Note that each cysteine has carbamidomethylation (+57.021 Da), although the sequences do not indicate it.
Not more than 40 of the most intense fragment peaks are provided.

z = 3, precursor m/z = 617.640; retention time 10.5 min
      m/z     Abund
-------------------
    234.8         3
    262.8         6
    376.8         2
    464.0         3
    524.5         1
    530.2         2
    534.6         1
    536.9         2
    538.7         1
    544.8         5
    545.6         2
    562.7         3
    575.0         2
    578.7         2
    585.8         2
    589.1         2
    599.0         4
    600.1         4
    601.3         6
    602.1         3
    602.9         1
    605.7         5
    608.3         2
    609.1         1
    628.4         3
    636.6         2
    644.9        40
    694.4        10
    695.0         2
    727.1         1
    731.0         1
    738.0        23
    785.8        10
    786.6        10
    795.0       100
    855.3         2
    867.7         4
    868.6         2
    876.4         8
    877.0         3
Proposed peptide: VYNSVSENEDASRRPK
Match confidence: 90%
Modifications: none | Chemical formula: C76H123N25O29 | Explained intensity: 69% | Bonds covered: 6 of 15 | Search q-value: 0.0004 | Species: Trichococcus patagoniensis | Measured neutral mass: 1849.898 Da
Ion assignments: y10^2 at 601.3; y11^2 at 644.9; y12^2 at 694.4; y13^2 at 738.0; y14-18^2 at 785.8; y14^2 at 795.0; y15^2 at 876.4

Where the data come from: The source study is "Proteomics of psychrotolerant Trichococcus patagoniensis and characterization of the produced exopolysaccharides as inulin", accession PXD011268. The sample under study is from Trichococcus patagoniensis. The sample: strain: DSM 18806T; material: cells; treatment: growth at 0 °C; extract: French press lysate, in-gel tryptic digest; fraction: gel slice b. For digestion, trypsin was used. Measured on LTQ Orbitrap (CID). Fragment masses are of low resolution, good to about 0.5 m/z.